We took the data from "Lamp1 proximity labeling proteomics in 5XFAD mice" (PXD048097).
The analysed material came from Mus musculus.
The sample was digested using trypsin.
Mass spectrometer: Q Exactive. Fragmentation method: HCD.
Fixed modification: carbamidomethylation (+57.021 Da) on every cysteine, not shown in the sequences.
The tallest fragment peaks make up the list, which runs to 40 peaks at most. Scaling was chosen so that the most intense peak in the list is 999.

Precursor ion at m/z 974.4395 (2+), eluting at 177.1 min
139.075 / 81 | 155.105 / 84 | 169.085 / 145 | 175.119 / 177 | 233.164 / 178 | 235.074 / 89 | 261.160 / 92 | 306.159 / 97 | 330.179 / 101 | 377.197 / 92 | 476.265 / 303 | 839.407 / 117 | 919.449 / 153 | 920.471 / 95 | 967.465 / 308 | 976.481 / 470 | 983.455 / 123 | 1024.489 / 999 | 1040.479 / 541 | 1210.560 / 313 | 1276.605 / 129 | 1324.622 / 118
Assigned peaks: 175.12 y1 +R, 306.16 y2 +M, 377.20 y3 +A, 476.27 y4 +V, 839.41 y7 +TFD, 967.47 y9 +GA, 1024.49 y10 +G, 1210.56 y11 +W, 1324.62 y12 +N, 261.16 b2 +LF, 330.18 b3-H2O, 233.16 a2, 235.07 int SM(ox)
Peptide call: LFSM(ox)ENWGGATFDVAMR
Assignment confidence: 0.99
Modifications: oxidation on M4
Error: -0.5 ppm
Intensity explained: 62%
Bonds covered: 10 of 16
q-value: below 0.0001
Precursor neutral mass: 1946.864 Da
Order taken from the database: L1-F2, S3-E5, G9-A10, T11-D13